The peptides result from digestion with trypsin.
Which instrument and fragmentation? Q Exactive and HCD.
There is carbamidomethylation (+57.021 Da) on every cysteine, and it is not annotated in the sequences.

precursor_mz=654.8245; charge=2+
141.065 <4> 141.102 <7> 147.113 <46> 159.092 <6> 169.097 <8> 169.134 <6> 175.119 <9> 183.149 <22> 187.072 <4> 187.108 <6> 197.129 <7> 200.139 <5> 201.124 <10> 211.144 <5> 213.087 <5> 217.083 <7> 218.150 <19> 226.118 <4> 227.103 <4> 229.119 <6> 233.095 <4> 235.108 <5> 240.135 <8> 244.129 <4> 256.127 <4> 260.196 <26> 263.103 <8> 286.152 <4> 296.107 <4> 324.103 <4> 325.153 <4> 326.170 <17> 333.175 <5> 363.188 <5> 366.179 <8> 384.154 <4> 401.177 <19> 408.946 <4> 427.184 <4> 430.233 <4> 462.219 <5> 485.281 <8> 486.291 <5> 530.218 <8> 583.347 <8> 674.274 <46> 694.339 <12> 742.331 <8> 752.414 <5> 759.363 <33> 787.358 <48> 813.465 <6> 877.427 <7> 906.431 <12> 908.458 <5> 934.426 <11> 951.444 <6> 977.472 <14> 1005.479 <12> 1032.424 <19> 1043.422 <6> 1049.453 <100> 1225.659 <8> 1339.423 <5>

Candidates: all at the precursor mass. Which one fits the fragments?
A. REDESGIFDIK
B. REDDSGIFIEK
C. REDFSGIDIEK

REDESGIFDIK, labeled A. Matched b and y ions per candidate: 9 for A, 4 for B and 4 for C.

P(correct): 99%
Interpreted peaks: 147.113 (y1) | 201.124 (internal-DI-CO) | 217.083 (internal-ES) | 229.119 (internal-DI) | 235.108 (internal-FD-CO) | 260.196 (y2) | 263.103 (internal-FD) | 286.152 (b2) | 384.154 (b3-NH3) | 401.177 (b3) | 530.218 (b4) | 674.274 (b6) | 759.363 (a7) | 787.358 (b7) | 906.431 (a8) | 934.426 (b8) | 1005.479 (y9-H2O) | 1032.424 (b9-NH3) | 1049.453 (b9)